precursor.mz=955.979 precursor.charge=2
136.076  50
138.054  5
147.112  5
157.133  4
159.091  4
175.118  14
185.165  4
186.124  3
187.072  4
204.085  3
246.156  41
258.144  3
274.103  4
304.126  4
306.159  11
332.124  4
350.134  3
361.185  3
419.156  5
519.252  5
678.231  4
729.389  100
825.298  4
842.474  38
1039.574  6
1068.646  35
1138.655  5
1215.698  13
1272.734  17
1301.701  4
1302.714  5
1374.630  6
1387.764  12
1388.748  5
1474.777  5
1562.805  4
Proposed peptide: DFSSSDGFLLLPISADAR 99%
Mods: none; Molecular formula: C85H131N21O29; Calculated monoisotopic mass: 1909.9422 Da; Matched intensity: 70%; Backbone bonds with an ion: 12 of 17; Order not shown by the fragments: D1-S3, P12-I13, S14-A15
Peak labels:
ion	m/z
y1	175.118
AD internal	187.072
y2	246.156
SAD internal	274.103
b3-H2O	332.124
b3	350.134
y3	361.185
b4-H2O	419.156
y5	519.252
b7-H2O	678.231
y7	729.389
b8-H2O	825.298
y8	842.474
y10	1068.646
y11	1215.698
y12	1272.734
y13	1387.764
y14	1474.777

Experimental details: The sample was obtained from Dreissena polymorpha. Digestion enzyme: trypsin. Source instrument: Q Exactive HF.